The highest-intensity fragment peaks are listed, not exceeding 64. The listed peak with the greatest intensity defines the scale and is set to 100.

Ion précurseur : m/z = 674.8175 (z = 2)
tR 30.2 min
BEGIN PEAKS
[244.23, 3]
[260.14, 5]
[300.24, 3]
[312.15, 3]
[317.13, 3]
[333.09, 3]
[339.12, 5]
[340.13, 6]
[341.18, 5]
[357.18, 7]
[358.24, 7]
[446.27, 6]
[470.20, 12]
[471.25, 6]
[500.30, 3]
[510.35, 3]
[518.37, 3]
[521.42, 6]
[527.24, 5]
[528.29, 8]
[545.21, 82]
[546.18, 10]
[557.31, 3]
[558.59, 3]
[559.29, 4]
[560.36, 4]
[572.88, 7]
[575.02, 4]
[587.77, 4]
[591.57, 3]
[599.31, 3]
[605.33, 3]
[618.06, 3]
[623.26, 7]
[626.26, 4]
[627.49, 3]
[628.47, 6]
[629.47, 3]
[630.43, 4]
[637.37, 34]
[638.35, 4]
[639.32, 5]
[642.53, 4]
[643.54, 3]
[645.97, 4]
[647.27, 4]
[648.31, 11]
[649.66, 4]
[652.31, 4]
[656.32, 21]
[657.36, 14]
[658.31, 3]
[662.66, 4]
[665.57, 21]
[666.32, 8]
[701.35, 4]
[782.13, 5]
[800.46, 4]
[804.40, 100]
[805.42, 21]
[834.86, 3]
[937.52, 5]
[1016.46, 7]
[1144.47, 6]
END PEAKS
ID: WPHGAVGVPDQEG
How sure: 0.99
Formula: C60H85N17O19
Error: -0.2 ppm
Intensity explained: 54%
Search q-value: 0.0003
Precursor neutral mass: 1347.620 Da
Cleavage: one end was not made by the enzyme
Residues whose order the peaks leave open: W1-A5, G7-V8, P9-D10, Q11-E12
Marked peaks: 333.09 (y3), 545.21 (y5), 701.35 (y7), 800.46 (y8), 648.31 (b6), 804.40 (b8), 1016.46 (b10), 637.37 (b12^2+), 527.24 (y5-H2O), 626.26 (y6-H2O), 665.57 (precursor-H2O^2+), 546.18 (y5 isotope), 805.42 (b8 isotope)

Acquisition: Sample conditions: run type: standard; material: synthetic tryptic peptide pool. MS2 spectra: CID, acquired on Orbitrap Fusion ETD. Fragment masses are of low resolution, good to about 0.5 m/z. The peptides are synthetic standards.